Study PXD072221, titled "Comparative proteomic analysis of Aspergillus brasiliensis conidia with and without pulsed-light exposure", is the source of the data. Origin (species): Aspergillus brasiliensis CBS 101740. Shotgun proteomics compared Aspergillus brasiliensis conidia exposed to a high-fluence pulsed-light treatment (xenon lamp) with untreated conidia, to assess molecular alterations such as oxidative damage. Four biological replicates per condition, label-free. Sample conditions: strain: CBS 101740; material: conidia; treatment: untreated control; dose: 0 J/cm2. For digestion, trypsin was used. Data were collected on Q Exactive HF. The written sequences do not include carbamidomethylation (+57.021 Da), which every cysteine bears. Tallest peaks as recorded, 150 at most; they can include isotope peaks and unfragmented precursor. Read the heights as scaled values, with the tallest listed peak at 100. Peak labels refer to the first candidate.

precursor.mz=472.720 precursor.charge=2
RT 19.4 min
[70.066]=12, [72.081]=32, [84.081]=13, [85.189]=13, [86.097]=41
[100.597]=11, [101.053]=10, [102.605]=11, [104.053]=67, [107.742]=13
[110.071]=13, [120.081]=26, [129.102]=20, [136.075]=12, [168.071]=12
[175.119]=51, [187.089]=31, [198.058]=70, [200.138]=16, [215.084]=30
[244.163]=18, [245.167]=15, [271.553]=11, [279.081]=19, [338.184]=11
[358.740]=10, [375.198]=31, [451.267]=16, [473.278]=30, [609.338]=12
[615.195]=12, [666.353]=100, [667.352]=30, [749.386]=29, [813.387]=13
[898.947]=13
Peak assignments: 175.12: y1, 338.18: y2, 451.27: y3, 609.34: y5, 666.35: y6, 813.39: y7, 279.08: b2, 215.08: b2-CH4SO, 86.10: L/I immonium, 104.05: M immonium, 136.08: Y immonium, 667.35: y6 isotope
Candidates, best first:
  MM[Oxidation]GSALYR - high, 85%
  M[Oxidation]MGSALYR - very low, 15%
Same sequence; the site is what is uncertain.
Modifications: oxidation on M2 | Molecular formula: C39H65N11O12S2 | Calculated mass: 943.4256 Da | Cleavages seen: 6 of 7 | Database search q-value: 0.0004 | From protein: linoleate 8R-lipoxygenase (ASPBRDRAFT_127895, A0A1L9UH05) | Species: Aspergillus brasiliensis | Order not fixed by the main ion series: S4-A5